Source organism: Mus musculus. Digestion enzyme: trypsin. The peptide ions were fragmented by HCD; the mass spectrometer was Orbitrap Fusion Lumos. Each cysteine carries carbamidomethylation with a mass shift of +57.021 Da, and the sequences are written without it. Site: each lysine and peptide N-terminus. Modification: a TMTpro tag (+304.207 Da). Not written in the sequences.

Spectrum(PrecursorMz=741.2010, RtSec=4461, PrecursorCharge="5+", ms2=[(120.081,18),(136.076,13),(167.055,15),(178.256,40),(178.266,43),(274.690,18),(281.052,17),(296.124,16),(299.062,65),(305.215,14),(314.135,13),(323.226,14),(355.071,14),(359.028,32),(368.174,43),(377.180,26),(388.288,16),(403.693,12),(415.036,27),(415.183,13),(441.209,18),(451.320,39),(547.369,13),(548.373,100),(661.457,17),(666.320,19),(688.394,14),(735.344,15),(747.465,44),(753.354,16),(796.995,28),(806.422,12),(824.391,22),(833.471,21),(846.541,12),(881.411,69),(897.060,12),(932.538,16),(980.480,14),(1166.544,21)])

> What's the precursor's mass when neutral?
3700.969 Da, obtained as 5 × (m/z − 1.00728).

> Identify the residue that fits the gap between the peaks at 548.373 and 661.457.
The gap amounts to 113.084; the matching residue is leucine or isoleucine (L/I) at residue mass 113.084.

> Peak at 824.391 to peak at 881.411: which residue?
The gap comes to 57.020. The residue that fits is glycine (G), residue mass 57.021.

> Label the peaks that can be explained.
{"274.690": "y2++", "296.124": "internal EPS-H2O", "305.215": "cleaved tag", "314.135": "internal EPS", "415.183": "internal PSET", "451.320": "y1", "548.373": "y2", "661.457": "y3", "666.320": "b3", "735.344": "b4-H2O", "747.465": "y8++", "753.354": "b4", "796.995": "y9++", "824.391": "b5", "881.411": "b6", "897.060": "y11++", "980.480": "b7", "1166.544": "b9"}

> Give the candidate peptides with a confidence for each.
CSNSAGVGEPSETTEVTVVGDKLDIPK
Chance of being right: 99%

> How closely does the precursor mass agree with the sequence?
The expected m/z is 741.2003, making the error +0.9 ppm.

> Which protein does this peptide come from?
Myomesin-1 (Myom1, Q62234), residues 694 to 720.

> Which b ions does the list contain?
b3, b4, b5, b6, b7 and b9.